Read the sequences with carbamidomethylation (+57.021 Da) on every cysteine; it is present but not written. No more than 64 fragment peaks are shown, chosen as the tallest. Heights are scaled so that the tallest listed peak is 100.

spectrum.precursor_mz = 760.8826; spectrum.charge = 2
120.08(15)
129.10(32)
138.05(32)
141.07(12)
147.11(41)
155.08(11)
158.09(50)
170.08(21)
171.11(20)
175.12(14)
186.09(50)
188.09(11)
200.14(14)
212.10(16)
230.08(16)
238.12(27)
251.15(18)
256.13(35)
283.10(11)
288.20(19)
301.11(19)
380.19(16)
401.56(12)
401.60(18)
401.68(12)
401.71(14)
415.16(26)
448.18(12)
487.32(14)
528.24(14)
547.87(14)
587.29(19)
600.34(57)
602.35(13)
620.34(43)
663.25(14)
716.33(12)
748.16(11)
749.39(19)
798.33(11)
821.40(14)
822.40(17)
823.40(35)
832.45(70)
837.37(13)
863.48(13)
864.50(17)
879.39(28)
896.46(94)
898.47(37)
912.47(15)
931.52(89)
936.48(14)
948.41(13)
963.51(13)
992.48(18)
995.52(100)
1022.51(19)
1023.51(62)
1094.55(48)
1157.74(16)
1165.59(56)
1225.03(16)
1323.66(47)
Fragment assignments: 147.11 [y1 +K]; 620.34 [y5]; 822.40 [y7 +SD]; 1022.51 [y9 +SI]; 256.13 [b3 +TPG]; 129.10 [y1-H2O]; 238.12 [b3-H2O]; 171.11 [a2]
Call: TPGTAASISDWSSLK
Certainty: 90%
Mods: none | Molecular formula: C66H105N17O24 | Monoisotopic mass: 1519.7518 Da | Precursor error: -0.8 ppm | Cleavages seen: 5 of 14 | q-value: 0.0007 | Protein match: Protein transport protein Sec24B (A0A5K4F275) | Residues: 380-394 | Stretches of unproven order: T1-G3, T4-A6, S7-I8, S9-D10, W11-L14

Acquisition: Species sampled: Schistosoma mansoni. Sample details: material: esophageal fragment of adult worm; time: adult, 45 days after mouse infection. Enzyme: trypsin. MS instrument: Q Exactive HF.